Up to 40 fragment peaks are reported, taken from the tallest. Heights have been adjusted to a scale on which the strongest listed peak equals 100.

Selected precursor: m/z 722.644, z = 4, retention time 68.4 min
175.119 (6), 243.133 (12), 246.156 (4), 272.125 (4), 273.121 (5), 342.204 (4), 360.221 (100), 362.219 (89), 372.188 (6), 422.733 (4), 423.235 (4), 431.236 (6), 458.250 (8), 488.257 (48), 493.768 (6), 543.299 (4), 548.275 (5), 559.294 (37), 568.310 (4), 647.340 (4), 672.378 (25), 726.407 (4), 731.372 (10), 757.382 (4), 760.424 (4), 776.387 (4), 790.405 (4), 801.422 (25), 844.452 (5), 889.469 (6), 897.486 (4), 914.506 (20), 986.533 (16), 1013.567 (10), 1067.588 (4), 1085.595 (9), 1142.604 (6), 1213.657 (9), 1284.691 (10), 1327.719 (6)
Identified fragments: [(175.119, "y1"), (246.156, "y2"), (431.236, "y4"), (488.257, "y5"), (559.294, "y6"), (672.378, "y7"), (801.422, "y8"), (914.506, "y9"), (1013.567, "y10"), (1142.604, "y11"), (1213.657, "y12"), (1284.691, "y13"), (372.188, "b5"), (568.310, "b7"), (731.372, "b8"), (844.452, "b9"), (986.533, "b11"), (1085.595, "b12"), (1327.719, "b14"), (897.486, "b10-18"), (1067.588, "b12-18"), (243.133, "int. LE"), (272.125, "int. AAE"), (273.121, "int. GSGA"), (342.204, "int. VLE")]
Proposed sequence: VGSGAPVYLAAVLEYLAAEVLELAGNAAR
Confidence: confident, 99%
Elemental formula: C131H211N33O40; Cleavages seen: 19 of 28; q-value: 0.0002; Neutral mass: 2886.547 Da; Order not fixed by the main ion series: V1-A5, P6-V7, L13-E14, Y15-L16, N26-A27

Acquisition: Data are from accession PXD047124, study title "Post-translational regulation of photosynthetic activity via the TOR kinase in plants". The specimen is from Nicotiana benthamiana. The sample: material: leaf. Proteins were proteolysed with trypsin. Instrument: Q Exactive (fragmentation by HCD).